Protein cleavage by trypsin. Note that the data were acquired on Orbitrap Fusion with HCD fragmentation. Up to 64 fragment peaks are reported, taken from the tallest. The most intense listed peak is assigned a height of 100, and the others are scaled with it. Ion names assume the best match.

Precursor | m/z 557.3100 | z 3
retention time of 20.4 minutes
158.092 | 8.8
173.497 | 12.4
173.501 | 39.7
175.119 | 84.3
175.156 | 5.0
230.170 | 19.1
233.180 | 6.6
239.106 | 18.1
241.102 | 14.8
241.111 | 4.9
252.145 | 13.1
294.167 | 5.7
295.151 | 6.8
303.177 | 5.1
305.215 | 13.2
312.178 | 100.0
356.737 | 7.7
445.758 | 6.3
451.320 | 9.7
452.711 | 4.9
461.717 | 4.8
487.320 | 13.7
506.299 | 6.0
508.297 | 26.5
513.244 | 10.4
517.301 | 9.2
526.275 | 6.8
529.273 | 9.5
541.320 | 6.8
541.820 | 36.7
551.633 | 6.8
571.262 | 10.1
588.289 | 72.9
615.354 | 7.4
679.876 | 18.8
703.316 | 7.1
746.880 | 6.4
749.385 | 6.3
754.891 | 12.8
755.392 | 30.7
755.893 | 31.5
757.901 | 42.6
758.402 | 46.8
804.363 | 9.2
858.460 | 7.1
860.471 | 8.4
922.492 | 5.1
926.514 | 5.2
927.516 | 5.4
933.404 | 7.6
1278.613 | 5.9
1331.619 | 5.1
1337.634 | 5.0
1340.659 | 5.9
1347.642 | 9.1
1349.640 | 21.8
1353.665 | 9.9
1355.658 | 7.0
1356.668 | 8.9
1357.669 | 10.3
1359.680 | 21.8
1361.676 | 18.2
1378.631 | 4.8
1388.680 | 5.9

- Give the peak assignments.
  175.12 y1+ | 312.18 y2+ | 588.29 y4+ | 703.32 y5+ | 804.36 y6+ | 933.40 y7+ | 541.82 b4++ | 615.35 b5++ | 679.88 b6++ | 158.09 y1-NH3+ | 294.17 y2-H2O+ | 295.15 y2-NH3+ | 571.26 y4-NH3+ | 551.63 precursor-NH3+++ | 305.22 tag ion

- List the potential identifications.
  (tmtpro)-K(tmtpro)ETDFEHR [0.99]

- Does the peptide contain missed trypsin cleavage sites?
  Yes, 1; the enzyme did not cut after K1.

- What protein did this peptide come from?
  ATP-dependent 6-phosphofructokinase, liver type (Pfkl, P30835), residues 727 to 734.

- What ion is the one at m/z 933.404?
  Ion y7+ is the peak at m/z 933.404: the last 7 residues (ETDFEHR), charge 1+.

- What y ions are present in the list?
  y1, y2, y4, y5, y6 and y7.